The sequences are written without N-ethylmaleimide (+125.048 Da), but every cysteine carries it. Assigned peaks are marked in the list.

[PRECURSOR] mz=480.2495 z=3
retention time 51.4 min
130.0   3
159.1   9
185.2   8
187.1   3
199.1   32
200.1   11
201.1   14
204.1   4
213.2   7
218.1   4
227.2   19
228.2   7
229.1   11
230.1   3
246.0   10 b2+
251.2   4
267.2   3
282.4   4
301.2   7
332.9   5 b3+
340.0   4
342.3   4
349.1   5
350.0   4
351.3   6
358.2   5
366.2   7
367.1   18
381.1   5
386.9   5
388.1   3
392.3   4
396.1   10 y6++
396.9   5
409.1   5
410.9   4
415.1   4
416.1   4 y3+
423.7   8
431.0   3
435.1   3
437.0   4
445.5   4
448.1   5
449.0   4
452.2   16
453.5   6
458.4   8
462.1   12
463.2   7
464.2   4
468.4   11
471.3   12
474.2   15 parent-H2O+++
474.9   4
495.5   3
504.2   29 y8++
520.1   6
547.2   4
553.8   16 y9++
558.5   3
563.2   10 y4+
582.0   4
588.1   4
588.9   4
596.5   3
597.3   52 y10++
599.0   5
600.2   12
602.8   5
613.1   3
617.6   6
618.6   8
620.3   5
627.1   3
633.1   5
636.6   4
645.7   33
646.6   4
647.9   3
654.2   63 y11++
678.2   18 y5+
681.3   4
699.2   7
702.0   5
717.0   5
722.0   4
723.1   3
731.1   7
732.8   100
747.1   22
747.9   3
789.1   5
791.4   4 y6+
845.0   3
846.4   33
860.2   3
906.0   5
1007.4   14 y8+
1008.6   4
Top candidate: MNSVTDIDFIRK
Probability: 99%
Mods: none
Elemental formula: C62H103N17O20S
Matched intensity: 26%
Bond coverage: 8 of 11
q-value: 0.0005

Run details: The protein sample was treated with trypsin for digestion. The spectra come from Orbitrap Fusion Lumos, and fragmentation was by HCD. Low-resolution MS/MS; allow 0.5 m/z on fragment masses.